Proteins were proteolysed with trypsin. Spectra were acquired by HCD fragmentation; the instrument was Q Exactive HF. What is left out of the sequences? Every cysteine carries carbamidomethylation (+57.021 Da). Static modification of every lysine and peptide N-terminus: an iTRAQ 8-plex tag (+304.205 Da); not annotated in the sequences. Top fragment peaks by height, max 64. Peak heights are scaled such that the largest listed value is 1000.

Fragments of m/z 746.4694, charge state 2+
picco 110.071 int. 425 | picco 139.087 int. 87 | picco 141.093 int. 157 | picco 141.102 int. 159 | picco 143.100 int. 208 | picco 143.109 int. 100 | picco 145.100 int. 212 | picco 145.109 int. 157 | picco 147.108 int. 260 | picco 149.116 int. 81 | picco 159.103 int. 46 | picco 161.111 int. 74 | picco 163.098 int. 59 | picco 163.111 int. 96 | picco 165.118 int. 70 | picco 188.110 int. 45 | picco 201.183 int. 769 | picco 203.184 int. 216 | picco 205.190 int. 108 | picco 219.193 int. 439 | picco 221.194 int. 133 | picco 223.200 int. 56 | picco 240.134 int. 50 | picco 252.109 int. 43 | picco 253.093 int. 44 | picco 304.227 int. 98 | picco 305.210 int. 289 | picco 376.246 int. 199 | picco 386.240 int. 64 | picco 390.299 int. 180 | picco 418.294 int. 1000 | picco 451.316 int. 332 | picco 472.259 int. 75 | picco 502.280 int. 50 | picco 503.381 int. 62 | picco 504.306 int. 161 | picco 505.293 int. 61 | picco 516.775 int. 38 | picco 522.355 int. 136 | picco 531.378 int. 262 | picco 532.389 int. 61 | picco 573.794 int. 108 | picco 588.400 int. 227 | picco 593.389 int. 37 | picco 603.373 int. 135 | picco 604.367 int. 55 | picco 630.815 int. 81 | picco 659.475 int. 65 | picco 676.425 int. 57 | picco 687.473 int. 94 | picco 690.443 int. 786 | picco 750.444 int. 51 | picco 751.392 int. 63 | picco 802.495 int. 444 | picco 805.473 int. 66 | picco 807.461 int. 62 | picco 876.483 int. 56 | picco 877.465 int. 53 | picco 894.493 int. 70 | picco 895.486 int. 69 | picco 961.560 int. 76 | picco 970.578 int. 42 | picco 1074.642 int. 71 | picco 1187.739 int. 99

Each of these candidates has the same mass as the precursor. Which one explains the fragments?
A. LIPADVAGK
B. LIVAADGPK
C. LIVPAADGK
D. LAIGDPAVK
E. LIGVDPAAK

LIGVDPAAK, option E. The b and y ion matches total 5 for A, 5 for B, 5 for C, 3 for D and 13 for E.

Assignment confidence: 99%
Ion assignments: 451.32: y(1) | 522.36: y(2) | 593.39: y(3) | 690.44: y(4) | 805.47: y(5) | 961.56: y(7) | 1074.64: y(8) | 418.29: b(1) | 531.38: b(2) | 588.40: b(3) | 687.47: b(4) | 802.50: b(5) | 970.58: b(7) | 390.30: a(1) | 503.38: a(2) | 659.48: a(4) | 240.13: internal PAA | 305.21: intact tag